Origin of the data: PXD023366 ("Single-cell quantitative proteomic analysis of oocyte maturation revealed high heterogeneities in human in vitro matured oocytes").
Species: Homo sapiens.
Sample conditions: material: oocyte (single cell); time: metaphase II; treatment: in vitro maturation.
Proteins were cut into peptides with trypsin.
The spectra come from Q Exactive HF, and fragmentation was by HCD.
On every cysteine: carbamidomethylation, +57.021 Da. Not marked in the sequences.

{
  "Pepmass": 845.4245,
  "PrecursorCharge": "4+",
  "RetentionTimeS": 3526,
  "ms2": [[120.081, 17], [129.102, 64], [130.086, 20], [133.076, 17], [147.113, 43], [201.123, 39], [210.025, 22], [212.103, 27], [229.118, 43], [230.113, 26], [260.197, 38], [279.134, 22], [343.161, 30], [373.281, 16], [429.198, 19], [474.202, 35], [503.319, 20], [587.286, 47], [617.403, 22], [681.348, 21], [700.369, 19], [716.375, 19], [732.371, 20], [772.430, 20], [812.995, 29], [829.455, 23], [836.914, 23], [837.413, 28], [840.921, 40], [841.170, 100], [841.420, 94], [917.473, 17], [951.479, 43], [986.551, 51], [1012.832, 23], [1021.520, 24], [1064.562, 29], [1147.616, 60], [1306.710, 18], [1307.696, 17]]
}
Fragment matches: none
Proposed sequence: not identified
Measured neutral mass: 3377.669 Da